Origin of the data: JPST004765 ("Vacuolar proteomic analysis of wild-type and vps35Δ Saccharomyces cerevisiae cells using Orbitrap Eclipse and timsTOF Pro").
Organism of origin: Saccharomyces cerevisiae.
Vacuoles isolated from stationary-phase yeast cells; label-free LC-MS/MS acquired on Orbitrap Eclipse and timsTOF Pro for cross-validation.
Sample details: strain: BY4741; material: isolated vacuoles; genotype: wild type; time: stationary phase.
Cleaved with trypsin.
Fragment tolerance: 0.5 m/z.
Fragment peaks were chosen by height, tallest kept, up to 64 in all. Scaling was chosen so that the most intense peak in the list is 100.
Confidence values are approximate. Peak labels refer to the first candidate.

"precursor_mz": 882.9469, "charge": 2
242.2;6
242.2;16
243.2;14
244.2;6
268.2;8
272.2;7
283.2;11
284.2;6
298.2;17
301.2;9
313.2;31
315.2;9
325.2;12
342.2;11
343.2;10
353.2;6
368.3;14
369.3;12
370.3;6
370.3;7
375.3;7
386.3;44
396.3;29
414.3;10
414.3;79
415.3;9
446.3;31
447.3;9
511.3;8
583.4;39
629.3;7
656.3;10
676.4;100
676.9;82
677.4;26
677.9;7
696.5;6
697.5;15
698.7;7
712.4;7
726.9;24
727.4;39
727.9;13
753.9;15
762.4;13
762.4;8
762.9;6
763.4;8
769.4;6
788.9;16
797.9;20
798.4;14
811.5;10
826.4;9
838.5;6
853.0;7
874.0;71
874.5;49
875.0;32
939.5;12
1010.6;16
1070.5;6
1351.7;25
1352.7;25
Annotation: {"y12 2+": 676.4, "b5": 414.3, "p-H2O 2+": 874.0, "a5": 386.3, "y5": 583.4, "b4": 313.2, "y4": 446.3, "b5-H2O": 396.3, "y12 M+1": 1352.7, "y12": 1351.7, "y13 2+": 726.9, "y15 2+": 797.9, "y15-H2O 2+": 788.9, "b3": 242.2, "y9": 1010.6, "y14 2+": 762.4, "y8": 939.5, "y7": 811.5, "b9": 826.4, "y4 M+1": 447.3, "b5 M+1": 415.3, "b6": 511.3, "y3": 375.3, "y6": 696.5}
Proposed sequence: GLAATPEDAQDIHASIR, 99%
Molecular formula: C74H121N23O27
Monoisotopic mass: 1763.8802 Da
Precursor mass error: -0.6 ppm
Cleavages seen: 12 of 16
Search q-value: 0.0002
Protein match: Triosephosphate isomerase (TPI1, P00942)
Protein positions: 173-189
Order not shown by the fragments: G1-L2, E7-D8, S15-R17